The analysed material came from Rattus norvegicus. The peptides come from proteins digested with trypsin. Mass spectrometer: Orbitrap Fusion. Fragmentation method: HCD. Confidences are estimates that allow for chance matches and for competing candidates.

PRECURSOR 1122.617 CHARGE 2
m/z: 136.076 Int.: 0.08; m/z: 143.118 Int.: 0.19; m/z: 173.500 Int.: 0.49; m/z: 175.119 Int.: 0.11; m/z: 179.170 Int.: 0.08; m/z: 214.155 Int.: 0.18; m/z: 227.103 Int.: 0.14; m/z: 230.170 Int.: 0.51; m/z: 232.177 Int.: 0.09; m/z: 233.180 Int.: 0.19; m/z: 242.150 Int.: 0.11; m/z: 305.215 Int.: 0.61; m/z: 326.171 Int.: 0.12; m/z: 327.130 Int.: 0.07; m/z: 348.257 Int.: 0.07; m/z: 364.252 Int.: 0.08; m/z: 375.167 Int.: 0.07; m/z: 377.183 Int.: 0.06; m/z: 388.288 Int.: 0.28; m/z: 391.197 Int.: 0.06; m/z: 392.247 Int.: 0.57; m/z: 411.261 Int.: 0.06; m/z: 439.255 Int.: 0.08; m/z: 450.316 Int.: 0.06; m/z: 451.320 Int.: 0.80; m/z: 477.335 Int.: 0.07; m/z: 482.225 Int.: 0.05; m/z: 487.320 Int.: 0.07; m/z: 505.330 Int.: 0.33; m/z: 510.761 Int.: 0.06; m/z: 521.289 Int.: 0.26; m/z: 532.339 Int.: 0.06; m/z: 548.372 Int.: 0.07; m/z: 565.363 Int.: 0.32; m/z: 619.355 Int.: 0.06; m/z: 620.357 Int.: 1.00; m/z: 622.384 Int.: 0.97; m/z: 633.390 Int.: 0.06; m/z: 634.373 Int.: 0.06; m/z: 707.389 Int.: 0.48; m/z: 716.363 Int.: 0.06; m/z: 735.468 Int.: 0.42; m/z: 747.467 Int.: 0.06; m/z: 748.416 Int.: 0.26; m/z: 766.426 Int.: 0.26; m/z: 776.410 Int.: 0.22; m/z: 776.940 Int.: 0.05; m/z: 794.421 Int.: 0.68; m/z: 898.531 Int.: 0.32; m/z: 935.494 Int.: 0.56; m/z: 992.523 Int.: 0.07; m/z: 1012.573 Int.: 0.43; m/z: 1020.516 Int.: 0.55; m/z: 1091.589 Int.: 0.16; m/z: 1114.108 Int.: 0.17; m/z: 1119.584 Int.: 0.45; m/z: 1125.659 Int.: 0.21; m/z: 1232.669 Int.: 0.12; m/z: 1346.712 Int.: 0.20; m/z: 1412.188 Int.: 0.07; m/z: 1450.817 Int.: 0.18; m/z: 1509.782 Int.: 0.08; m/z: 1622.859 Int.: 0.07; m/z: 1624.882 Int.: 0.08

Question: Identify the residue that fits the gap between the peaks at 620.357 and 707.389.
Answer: Difference 87.032, in line with serine (S) (residue mass 87.032).

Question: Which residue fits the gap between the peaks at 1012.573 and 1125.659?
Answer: The step is 113.086; leucine or isoleucine (L/I) has residue mass 113.084 and matches it.

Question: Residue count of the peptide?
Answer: Its length is 15 residues.

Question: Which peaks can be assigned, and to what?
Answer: 136.076 [imm Y], 227.103 [internal PE], 305.215 [intact tag], 326.171 [internal PEV], 364.252 [a(1)+], 391.197 [internal INY], 392.247 [b(1)+], 439.255 [internal PEVI], 451.320 [y(1)+], 477.335 [a(2)+], 487.320 [b(2)-H2O+], 505.330 [b(2)+], 565.363 [y(2)+], 620.357 [b(3)+], 622.384 [y(3)+], 707.389 [b(4)+], 716.363 [internal PEVINY], 735.468 [y(4)+], 766.426 [a(5)+], 776.410 [b(5)-H2O+], 794.421 [b(5)+], 898.531 [y(5)+], 992.523 [a(7)+], 1012.573 [y(6)+], 1020.516 [b(7)+], 1091.589 [a(8)+], 1114.108 [prec-NH3++], 1119.584 [b(8)+], 1125.659 [y(7)+], 1232.669 [b(9)+], 1346.712 [b(10)+], 1450.817 [y(10)+], 1509.782 [b(11)+], 1622.859 [b(12)+], 1624.882 [y(12)+]

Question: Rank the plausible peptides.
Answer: [TMTpro]-SIDSSPEVINYLGNK[TMTpro], near certain, 99%

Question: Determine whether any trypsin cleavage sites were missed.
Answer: Zero.